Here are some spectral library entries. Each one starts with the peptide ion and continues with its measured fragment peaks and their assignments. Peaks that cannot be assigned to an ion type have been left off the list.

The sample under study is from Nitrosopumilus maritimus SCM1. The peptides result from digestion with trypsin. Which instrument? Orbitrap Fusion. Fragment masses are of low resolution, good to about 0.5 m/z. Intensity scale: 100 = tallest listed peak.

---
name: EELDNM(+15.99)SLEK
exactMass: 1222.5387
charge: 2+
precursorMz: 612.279
MZ: [835.44,129.11,836.44,389.17,852.43,147.05,737.36,276.13,241.11,369.24,1094.60,965.46,476.25,259.18,231.08,312.24]
i: [100,86,54,52,47,37,28,28,27,26,24,23,23,23,21,16]
annotation: ["b7","y1-H2O","b7 M+1","y3","y7","y1","y6","y2","b2-H2O","y6²⁺","y9","y8","y4","b2","a2","y5²⁺"]
Confidence: confident